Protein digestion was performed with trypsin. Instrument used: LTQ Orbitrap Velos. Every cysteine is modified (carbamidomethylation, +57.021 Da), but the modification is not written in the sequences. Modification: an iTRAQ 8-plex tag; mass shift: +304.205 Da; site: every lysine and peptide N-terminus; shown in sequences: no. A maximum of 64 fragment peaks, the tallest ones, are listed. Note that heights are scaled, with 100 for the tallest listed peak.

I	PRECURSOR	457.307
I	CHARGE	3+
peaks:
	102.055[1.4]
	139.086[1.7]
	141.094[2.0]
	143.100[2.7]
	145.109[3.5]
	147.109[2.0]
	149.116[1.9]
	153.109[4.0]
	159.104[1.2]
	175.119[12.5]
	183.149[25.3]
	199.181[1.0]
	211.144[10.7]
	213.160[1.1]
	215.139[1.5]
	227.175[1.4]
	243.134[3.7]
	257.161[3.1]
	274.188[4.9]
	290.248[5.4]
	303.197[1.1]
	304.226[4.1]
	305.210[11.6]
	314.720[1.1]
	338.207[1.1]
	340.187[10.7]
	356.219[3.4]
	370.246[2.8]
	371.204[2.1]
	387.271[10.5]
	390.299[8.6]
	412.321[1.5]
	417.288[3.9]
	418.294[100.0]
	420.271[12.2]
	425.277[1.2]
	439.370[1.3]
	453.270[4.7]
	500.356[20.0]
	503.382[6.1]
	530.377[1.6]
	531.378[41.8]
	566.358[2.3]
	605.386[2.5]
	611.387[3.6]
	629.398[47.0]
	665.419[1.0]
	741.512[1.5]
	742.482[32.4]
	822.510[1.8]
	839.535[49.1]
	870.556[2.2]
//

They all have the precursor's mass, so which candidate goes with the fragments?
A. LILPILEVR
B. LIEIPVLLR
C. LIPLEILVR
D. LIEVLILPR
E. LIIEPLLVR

Choose C, LIPLEILVR.

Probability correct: 99%
Fragment annotation:
* 102.055 = immonium E
* 175.119 = y1
* 183.149 = int(IP-CO)
* 199.181 = int(IL-CO)
* 211.144 = int(IP)
* 213.160 = int(LV)
* 215.139 = int(LE-CO)
* 227.175 = int(IL)
* 243.134 = int(LE)
* 257.161 = y2-NH3
* 274.188 = y2
* 305.210 = whole tag
* 338.207 = int(LEI-H2O)
* 340.187 = int(PLE)
* 356.219 = int(LEI)
* 370.246 = y3-NH3
* 387.271 = y3
* 390.299 = a1
* 418.294 = b1
* 420.271 = y7++
* 453.270 = int(IPLE)
* 500.356 = y4
* 503.382 = a2
* 531.378 = b2
* 566.358 = int(PLEIL)
* 611.387 = y5-H2O
* 629.398 = y5
* 665.419 = int(PLEILV)
* 741.512 = b4
* 742.482 = y6
* 822.510 = y7-NH3
* 839.535 = y7
* 870.556 = b5